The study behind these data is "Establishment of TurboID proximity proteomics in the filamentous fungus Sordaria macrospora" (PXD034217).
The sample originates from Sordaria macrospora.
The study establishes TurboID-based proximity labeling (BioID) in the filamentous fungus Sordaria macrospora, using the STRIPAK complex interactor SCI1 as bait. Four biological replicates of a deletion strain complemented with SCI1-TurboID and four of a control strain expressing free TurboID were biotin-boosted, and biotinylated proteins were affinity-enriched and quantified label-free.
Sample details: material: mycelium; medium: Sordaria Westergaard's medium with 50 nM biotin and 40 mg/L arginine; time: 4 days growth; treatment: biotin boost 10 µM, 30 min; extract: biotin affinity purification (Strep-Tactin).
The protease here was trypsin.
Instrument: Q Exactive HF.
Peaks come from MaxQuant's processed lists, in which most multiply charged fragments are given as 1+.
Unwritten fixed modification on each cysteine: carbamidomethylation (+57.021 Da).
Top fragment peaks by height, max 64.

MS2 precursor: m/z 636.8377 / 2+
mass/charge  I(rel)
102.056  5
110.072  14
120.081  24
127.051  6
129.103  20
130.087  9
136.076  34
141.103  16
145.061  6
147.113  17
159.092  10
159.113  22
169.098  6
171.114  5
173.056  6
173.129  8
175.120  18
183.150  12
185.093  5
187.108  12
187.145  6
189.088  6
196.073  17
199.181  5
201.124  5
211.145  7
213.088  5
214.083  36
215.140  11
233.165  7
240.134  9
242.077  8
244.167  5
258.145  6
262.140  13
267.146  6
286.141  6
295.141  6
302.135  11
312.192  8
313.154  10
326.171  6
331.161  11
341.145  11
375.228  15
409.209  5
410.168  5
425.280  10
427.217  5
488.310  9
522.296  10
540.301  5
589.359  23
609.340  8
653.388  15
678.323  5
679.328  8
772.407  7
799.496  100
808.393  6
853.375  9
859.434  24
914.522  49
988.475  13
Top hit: GSS(fo)VDPITLLDK
Assignment confidence: less likely
Could also be: (fo)-GSSVDPITLLDK (less likely); GS(fo)SVDPITLLDK (less likely)
The doubt is over which residue is modified.
Annotation, assuming the first: y_1 (147.113), y_2 (262.140), y_3 (375.228), y_4 (488.310), y_5 (589.359), y_7 (799.496), y_8 (914.522), b_2 (145.061), y_1-H2O (129.103), y_1-NH3 (130.087), b_2-H2O (127.051), b_3-H2O (242.077), b_4-H2O (341.145), internal SS(fo)V (302.135), internal PIT (312.192), internal DPI (326.171), internal PITL (425.280), internal PITLLD (653.388)